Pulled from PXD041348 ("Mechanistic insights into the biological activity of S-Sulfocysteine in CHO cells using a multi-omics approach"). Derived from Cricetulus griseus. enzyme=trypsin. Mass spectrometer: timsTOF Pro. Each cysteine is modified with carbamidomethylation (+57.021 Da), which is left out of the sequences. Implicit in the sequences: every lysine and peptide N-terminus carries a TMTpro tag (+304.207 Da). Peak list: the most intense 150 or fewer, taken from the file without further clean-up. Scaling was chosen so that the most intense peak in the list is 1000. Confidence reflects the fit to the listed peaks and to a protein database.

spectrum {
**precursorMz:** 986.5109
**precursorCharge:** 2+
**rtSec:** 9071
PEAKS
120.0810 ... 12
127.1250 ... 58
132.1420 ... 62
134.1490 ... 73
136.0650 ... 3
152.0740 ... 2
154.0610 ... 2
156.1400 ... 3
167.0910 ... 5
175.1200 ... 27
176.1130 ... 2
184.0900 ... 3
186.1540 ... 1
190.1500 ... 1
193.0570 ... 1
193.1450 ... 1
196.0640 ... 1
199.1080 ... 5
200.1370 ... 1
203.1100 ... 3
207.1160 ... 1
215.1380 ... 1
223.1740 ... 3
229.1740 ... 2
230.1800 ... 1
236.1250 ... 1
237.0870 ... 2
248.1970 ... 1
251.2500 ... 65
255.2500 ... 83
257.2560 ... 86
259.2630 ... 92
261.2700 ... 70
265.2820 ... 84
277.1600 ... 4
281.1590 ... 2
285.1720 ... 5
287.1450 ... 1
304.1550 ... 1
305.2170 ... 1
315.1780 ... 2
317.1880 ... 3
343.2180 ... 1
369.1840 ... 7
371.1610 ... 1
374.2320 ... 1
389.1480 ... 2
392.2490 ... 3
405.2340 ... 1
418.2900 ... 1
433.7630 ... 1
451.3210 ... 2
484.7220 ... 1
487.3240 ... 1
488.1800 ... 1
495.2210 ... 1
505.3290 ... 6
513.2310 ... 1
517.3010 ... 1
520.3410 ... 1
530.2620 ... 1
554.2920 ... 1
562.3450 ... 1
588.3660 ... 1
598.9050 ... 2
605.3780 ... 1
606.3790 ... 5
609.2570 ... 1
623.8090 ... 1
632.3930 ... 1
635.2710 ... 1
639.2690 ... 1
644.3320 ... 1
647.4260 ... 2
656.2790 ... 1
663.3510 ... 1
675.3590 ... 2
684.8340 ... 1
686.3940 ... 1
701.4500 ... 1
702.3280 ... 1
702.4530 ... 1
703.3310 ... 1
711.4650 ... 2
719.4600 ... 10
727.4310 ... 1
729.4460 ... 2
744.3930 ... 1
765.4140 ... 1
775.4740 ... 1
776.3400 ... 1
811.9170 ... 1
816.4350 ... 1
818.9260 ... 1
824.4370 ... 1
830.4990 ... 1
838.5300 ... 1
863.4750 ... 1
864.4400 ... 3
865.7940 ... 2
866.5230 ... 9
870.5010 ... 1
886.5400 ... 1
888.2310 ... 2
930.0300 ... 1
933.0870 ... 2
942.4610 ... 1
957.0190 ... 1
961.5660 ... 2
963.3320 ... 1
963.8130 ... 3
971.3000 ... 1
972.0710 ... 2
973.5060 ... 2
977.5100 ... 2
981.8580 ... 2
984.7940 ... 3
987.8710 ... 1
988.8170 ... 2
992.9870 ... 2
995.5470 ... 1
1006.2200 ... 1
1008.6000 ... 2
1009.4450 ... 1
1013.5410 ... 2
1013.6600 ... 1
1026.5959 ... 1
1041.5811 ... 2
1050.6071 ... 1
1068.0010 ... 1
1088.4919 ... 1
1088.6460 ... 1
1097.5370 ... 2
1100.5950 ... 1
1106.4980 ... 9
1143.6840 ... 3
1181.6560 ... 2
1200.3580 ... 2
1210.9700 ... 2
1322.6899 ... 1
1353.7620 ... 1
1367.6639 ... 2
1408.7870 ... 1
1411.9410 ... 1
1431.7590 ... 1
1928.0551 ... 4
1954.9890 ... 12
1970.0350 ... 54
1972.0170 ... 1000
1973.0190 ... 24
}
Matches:
- SLTIFPSMFNPEER - about even
Precursor neutral mass: 1971.007 Da
Marked peaks:
  120.0810 imm(F)
  127.1250 tag reporter
  132.1420 tag reporter
  134.1490 tag reporter
  175.1200 y1
  305.2170 tag ion
  392.2490 b1
  487.3240 b2-H2O
  505.3290 b2
  513.2310 y4-NH3
  530.2620 y4
  588.3660 b3-H2O
  606.3790 b3
  701.4500 b4-H2O
  702.4530 b4-H2O isotope
  719.4600 b4
  838.5300 a5
  866.5230 b5
  977.5100 p-H2O^2
  1009.4450 y8
  1050.6071 b7
  1088.4919 y9-H2O
  1106.4980 y9
  1181.6560 b8
  1972.0170 p
  1973.0190 p isotope